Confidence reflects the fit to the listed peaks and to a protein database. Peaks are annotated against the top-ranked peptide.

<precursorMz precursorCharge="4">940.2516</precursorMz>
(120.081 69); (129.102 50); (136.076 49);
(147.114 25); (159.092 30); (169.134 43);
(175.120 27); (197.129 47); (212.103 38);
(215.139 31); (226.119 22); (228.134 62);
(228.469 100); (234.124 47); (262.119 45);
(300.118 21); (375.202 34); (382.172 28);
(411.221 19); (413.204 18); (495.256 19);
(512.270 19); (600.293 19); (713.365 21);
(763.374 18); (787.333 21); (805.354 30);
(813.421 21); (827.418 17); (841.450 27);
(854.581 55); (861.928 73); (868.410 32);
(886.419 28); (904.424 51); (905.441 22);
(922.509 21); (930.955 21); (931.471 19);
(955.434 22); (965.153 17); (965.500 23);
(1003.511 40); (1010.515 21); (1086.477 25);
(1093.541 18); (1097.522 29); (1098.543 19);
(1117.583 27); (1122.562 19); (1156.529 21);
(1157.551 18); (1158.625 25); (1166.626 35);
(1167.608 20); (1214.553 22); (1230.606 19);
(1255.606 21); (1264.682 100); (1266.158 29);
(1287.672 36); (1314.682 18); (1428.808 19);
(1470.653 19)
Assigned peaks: 1264.682 (y22 2+), 120.081 (imm(F)), 854.581 (y8), 904.424 (b9), 129.102 (y1-H2O), 1003.511 (b10), 1166.626 (y20 2+), 159.092 (imm(W)), 805.354 (b8), 886.419 (b9-H2O), 147.114 (y1), 787.333 (b8-H2O), 1230.606 (b12), 411.221 (internal PVVD), 1428.808 (y12)
Best match: STTSGEELVVQVPVVDVQSNNFKEMWPSLLLAIK
P(correct): 60%
Also possible: anything else (confidence 40%)

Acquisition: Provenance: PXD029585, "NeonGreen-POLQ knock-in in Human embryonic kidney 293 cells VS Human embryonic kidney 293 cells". Sample origin: Homo sapiens. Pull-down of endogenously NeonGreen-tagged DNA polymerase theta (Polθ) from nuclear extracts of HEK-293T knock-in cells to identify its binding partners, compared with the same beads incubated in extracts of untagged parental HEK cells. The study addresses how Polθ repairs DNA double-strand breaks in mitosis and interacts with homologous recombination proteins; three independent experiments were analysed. Conditions of this sample: strain: HEK-293T; material: nuclear extract; extract: mNeonGreen-Trap immunoprecipitation. Proteolysis was carried out with trypsin. Fragment spectra were generated by HCD and measured on Orbitrap Exploris 480.